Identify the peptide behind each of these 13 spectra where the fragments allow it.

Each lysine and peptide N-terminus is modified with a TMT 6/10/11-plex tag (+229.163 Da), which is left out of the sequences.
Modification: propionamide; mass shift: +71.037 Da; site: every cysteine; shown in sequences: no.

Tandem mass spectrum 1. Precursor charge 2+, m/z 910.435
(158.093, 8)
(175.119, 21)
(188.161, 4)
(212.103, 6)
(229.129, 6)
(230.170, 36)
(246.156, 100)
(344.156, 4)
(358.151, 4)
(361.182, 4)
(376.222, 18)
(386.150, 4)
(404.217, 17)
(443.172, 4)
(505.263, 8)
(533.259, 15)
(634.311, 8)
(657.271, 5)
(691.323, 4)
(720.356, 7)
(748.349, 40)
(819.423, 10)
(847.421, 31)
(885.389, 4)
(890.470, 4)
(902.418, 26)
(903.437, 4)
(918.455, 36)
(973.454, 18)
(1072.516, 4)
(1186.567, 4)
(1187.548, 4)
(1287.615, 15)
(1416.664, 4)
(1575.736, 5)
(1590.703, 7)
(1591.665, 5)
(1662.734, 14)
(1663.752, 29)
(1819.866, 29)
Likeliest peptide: CETNVAPNCGVDAR
Conf.: firm
Molecular formula: C70[13C]4H123N22[15N]O26S2
Intensity explained: 86%
Order not shown by the fragments: P7-N8, C9-V11
Peak assignments: {"y1": 175.119, "y2": 246.156, "y3": 361.182, "y6": 691.323, "y8": 902.418, "y9": 973.454, "y10": 1072.516, "y11": 1186.567, "y12": 1287.615, "y13": 1416.664, "b1": 404.217, "b2": 533.259, "b3": 634.311, "b4": 748.349, "b5": 847.421, "b6": 918.455, "y1-NH3": 158.093, "y2-NH3": 229.129, "y3-NH3": 344.156, "y8-NH3": 885.389, "a1": 376.222, "a2": 505.263, "a4": 720.356, "a5": 819.423, "precursor": 1819.866, "int. PN": 212.103, "int. PNC": 386.150, "int. PNCG": 443.172, "int. PNCGVD": 657.271, "cleaved tag": 230.170}

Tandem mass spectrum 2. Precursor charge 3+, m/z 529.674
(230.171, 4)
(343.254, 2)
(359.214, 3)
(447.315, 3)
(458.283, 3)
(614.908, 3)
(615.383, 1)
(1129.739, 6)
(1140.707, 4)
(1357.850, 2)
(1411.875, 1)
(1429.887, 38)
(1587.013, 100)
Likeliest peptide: EVPLKDAK
Conf.: good
Molecular formula: C64[13C]12H130N13[15N]3O19
Intensity explained: 74%
Order not shown by the fragments: P3-D6, A7-K8
Peak assignments: {"y2": 447.315, "y6": 1129.739, "y7++": 614.908, "b1": 359.214, "b2": 458.283, "b6": 1140.707, "precursor": 1587.013, "cleaved tag": 230.171}

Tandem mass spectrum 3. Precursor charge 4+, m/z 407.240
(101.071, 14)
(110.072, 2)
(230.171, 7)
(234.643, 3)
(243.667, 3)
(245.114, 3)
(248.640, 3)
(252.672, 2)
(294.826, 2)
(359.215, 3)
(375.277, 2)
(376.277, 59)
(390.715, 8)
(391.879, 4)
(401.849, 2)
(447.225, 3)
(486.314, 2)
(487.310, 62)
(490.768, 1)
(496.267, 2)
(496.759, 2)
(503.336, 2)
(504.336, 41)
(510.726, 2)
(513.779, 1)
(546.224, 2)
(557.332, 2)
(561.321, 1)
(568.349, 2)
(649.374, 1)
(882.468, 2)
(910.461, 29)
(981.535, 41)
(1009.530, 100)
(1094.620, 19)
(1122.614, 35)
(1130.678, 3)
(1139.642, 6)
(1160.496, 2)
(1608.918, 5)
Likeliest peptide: EHEREVLQK
Conf.: fair
Could also be: EHEREVIQK [speculative]
Leucine and isoleucine cannot be told apart here.
Peak assignments, assuming the first: {"y1": 376.277, "y2": 504.336, "y2++": 252.672, "y7": 1130.678, "b1": 359.215, "b2++": 248.640, "b5": 910.461, "b6": 1009.530, "b7": 1122.614, "y2-NH3": 487.310, "y7-NH3++": 557.332, "b5-NH3++": 447.225, "b6-NH3++": 496.759, "a5": 882.468, "a6": 981.535, "a7": 1094.620, "immonium Q": 101.071, "immonium H": 110.072, "cleaved tag": 230.171}

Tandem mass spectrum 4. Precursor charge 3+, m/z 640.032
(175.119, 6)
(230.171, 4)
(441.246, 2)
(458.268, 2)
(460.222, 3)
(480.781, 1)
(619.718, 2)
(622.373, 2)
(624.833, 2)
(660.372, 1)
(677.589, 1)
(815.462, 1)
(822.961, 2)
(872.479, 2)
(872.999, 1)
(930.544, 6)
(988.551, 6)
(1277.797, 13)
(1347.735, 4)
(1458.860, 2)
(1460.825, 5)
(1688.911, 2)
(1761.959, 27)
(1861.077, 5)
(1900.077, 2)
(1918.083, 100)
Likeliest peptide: DDNGKPYVLPSVR
Conf.: firm
Molecular formula: C80[13C]8H142N20[15N]2O25
Intensity explained: 72%
Order not shown by the fragments: D1-D2, N3-K5, P6-Y7, P10-S11
Peak assignments: {"y1": 175.119, "y4": 458.268, "y8": 930.544, "y11": 1458.860, "b2": 460.222, "b5": 988.551, "b7++": 624.833, "b8": 1347.735, "b9": 1460.825, "b11++": 822.961, "b12++": 872.479, "y4-NH3": 441.246, "y7-H2O": 815.462, "precursor": 1918.083, "cleaved tag": 230.171}

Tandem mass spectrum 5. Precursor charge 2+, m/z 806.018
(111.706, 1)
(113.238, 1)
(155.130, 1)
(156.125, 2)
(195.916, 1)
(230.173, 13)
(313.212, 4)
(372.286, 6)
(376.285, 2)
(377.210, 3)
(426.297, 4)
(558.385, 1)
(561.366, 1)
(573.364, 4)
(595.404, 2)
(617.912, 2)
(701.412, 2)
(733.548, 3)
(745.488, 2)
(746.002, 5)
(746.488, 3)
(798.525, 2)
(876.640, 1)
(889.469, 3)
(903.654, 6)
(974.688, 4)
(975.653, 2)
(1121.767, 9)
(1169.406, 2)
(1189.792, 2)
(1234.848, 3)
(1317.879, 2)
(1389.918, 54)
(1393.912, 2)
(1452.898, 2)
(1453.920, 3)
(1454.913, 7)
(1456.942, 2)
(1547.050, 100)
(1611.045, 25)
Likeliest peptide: M(+15.99)IFAGIKK
Conf.: good
Molecular formula: C67[13C]12H134N13[15N]3O16S
Intensity explained: 27%
Order not shown by the fragments: G5-I6
Peak assignments: {"y1": 376.285, "y2": 733.548, "y4": 903.654, "y5": 974.688, "y6": 1121.767, "y7": 1234.848, "y7++": 617.912, "b1": 377.210, "b2-CH4SO": 426.297, "b3-CH4SO": 573.364, "precursor": 1611.045, "cleaved tag": 230.173}

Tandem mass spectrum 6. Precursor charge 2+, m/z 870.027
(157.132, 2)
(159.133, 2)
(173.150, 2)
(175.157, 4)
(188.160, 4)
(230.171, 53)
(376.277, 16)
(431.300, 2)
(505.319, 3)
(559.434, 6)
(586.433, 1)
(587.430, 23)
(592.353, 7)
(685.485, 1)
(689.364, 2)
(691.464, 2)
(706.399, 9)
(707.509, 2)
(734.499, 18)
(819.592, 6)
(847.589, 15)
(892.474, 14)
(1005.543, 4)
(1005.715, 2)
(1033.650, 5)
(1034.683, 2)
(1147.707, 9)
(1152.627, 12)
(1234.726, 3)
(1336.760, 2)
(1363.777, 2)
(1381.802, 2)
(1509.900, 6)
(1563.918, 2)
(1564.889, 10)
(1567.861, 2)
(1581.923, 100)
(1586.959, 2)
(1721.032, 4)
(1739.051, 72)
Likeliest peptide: KFIWNSEK
Conf.: firm
Molecular formula: C74[13C]12H134N15[15N]3O19
Intensity explained: 62%
Order not shown by the fragments: none
Peak assignments: {"y1": 376.277, "y2": 505.319, "y3": 592.353, "y4": 706.399, "y5": 892.474, "y7": 1152.627, "b1": 587.430, "b2": 734.499, "b3": 847.589, "b5": 1147.707, "b6": 1234.726, "b7": 1363.777, "y4-NH3": 689.364, "a1": 559.434, "a3": 819.592, "precursor": 1739.051, "cleaved tag": 230.171}

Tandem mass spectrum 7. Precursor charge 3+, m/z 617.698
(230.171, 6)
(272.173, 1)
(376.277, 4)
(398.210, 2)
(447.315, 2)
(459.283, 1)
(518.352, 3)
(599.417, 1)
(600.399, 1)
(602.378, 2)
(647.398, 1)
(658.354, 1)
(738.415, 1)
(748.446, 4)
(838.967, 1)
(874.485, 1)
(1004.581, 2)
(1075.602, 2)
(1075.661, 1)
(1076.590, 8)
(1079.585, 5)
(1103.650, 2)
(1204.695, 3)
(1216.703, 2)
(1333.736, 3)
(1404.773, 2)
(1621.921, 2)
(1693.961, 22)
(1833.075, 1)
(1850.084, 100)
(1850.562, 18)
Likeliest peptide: GKEGSSVTEAAK
Conf.: good
Molecular formula: C71[13C]12H142N17[15N]3O26
Intensity explained: 17%
Order not shown by the fragments: G1-S5
Peak assignments: {"y1": 376.277, "y2": 447.315, "y3": 518.352, "y4": 647.398, "y5": 748.446, "b5++": 459.283, "b6": 1004.581, "b7": 1103.650, "b8": 1204.695, "b9": 1333.736, "b10": 1404.773, "b11++": 738.415, "a7": 1075.661, "cleaved tag": 230.171}

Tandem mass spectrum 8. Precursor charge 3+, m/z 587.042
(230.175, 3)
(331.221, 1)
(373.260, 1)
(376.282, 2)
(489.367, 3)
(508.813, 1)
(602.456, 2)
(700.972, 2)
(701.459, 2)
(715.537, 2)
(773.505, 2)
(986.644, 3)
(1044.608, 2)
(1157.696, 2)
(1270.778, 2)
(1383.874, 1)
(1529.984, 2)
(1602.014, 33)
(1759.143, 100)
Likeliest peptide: EGKPCIIIK
Conf.: good
Molecular formula: C72[13C]12H146N15[15N]3O19S
Intensity explained: 77%
Order not shown by the fragments: G2-K3, P4-C5
Peak assignments: {"y1": 376.282, "y2": 489.367, "y3": 602.456, "y4": 715.537, "y6": 986.644, "y8++": 700.972, "b3": 773.505, "b5": 1044.608, "b6": 1157.696, "b7": 1270.778, "b8": 1383.874, "a1": 331.221, "precursor": 1759.143, "cleaved tag": 230.175}

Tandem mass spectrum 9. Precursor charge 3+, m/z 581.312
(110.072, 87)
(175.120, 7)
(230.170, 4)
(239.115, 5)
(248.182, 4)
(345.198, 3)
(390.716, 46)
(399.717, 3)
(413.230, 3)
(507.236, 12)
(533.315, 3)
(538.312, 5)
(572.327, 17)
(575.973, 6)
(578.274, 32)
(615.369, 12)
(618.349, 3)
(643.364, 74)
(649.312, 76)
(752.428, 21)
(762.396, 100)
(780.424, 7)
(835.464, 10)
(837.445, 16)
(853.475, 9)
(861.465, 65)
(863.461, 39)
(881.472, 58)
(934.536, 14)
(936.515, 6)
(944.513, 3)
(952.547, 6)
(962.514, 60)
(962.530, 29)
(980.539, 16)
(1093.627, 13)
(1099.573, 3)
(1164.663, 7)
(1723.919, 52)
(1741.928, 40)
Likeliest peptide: DLNAHTVLAASCAR
Conf.: firm
Molecular formula: C70[13C]4H125N22[15N]O23S
Intensity explained: 88%
Order not shown by the fragments: L2-N3, S11-A13
Peak assignments: {"y1": 175.120, "y4": 507.236, "y5": 578.274, "y6": 649.312, "y7": 762.396, "y8": 861.465, "y9": 962.514, "y10": 1099.573, "b1": 345.198, "b3": 572.327, "b4": 643.364, "b5": 780.424, "b5++": 390.716, "b6": 881.472, "b7": 980.539, "b8": 1093.627, "b9": 1164.663, "b10++": 618.349, "b6-H2O": 863.461, "b7-H2O": 962.530, "b8-H2O++": 538.312, "a4": 615.369, "a5": 752.428, "a6": 853.475, "a7": 952.547, "precursor": 1741.928, "int. HT": 239.115, "immonium H": 110.072, "cleaved tag": 230.170}

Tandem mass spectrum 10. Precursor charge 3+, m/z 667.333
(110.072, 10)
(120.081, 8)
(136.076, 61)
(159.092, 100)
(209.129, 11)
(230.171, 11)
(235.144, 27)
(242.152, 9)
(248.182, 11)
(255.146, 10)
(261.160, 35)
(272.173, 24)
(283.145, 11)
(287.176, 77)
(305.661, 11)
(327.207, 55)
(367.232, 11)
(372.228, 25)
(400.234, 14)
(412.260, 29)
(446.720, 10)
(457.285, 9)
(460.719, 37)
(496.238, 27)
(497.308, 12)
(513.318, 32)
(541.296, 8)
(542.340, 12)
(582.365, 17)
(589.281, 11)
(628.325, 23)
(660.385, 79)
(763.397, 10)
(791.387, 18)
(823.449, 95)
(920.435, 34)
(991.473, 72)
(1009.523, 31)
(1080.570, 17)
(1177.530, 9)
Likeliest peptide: HSSSYEAWYFLQPR
Conf.: firm
Molecular formula: C91[13C]4H131N22[15N]O25
Intensity explained: 73%
Order not shown by the fragments: P13-R14
Peak assignments: {"y2": 272.173, "y3": 400.234, "y4": 513.318, "y5": 660.385, "y6": 823.449, "y7": 1009.523, "y8": 1080.570, "b1": 367.232, "b3": 541.296, "b4": 628.325, "b5": 791.387, "b6": 920.435, "b6++": 460.719, "b7": 991.473, "b7++": 496.238, "b8": 1177.530, "b8++": 589.281, "y2-NH3": 255.146, "b4-H2O++": 305.661, "a5": 763.397, "int. LQ": 242.152, "int. FL": 261.160, "immonium H": 110.072, "immonium F": 120.081, "immonium Y": 136.076, "immonium W": 159.092, "cleaved tag": 230.171}

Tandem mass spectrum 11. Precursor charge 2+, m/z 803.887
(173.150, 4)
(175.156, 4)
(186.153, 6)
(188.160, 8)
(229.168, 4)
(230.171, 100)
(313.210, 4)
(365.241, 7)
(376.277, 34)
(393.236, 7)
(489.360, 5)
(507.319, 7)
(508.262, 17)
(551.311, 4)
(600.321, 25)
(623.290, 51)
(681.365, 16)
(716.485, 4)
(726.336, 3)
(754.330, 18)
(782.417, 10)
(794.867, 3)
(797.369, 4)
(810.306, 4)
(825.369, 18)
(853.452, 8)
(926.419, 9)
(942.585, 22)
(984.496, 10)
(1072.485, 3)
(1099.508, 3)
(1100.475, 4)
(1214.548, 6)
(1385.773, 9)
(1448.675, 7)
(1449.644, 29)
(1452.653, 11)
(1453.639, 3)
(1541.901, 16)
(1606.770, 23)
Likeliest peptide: YDDMATCMK
Conf.: firm
Molecular formula: C62[13C]8H113N13[15N]2O21S3
Intensity explained: 66%
Order not shown by the fragments: none
Peak assignments: {"y1": 376.277, "y2": 507.319, "y3": 681.365, "y4": 782.417, "y5": 853.452, "y6": 984.496, "y8": 1214.548, "b1": 393.236, "b2": 508.262, "b3": 623.290, "b4": 754.330, "b5": 825.369, "b6": 926.419, "b7": 1100.475, "a1": 365.241, "a4": 726.336, "a5": 797.369, "precursor": 1606.770, "cleaved tag": 230.171}

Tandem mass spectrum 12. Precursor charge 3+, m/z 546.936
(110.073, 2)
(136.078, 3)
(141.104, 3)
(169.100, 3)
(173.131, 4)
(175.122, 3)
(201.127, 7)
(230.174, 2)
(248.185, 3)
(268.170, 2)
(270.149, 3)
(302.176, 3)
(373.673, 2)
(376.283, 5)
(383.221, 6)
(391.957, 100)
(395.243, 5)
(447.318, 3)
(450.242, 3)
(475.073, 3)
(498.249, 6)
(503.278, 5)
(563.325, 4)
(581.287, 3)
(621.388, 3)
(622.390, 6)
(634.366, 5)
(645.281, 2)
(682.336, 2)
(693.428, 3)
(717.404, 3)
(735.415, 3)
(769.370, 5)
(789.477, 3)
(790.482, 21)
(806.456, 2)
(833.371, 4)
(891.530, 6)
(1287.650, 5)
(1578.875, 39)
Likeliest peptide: DSDPMETEEK
Conf.: good
Molecular formula: C62[13C]8H113N13[15N]2O27S
Intensity explained: 7%
Order not shown by the fragments: D1-P4, M5-E6
Peak assignments: {"y1": 376.283, "y3": 634.366, "y4": 735.415, "y6++": 498.249, "y4-H2O": 717.404}

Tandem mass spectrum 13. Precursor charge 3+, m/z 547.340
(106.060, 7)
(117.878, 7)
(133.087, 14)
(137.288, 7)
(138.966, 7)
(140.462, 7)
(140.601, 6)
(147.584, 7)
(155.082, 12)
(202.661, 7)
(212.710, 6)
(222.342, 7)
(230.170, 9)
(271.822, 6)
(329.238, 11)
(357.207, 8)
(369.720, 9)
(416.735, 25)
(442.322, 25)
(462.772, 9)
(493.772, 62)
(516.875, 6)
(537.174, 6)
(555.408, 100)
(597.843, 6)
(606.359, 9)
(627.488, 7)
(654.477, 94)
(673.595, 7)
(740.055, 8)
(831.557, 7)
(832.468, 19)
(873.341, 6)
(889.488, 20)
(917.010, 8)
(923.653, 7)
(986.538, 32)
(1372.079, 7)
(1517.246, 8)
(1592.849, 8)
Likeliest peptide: VLLVPGPEKET
Conf.: firm
Molecular formula: C70[13C]8H132N14[15N]2O21
Intensity explained: 67%
Order not shown by the fragments: P7-E8, K9-T11
Peak assignments: {"y3": 606.359, "y5": 832.468, "y5++": 416.735, "y6": 889.488, "y7": 986.538, "y7++": 493.772, "b1": 329.238, "b2": 442.322, "b3": 555.408, "b4": 654.477, "int. PG": 155.082, "cleaved tag": 230.170}

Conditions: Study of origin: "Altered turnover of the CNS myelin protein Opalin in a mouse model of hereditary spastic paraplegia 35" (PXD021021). Sampled organism(s): Mus musculus. Myelin purified from brain by sucrose gradient; acetone precipitation, DTT reduction, acrylamide alkylation, trypsin digestion, TMTsixplex labelling, OFFGEL fractionation (12 fractions), StageTip desalting; Easy-nLC C18 60 min gradient, Orbitrap Velos HCD top10. Proteins were digested with trypsin. Acquisition was done on LTQ Orbitrap Velos. Where isotope peaks gave a fragment's charge, it was converted to its singly charged m/z.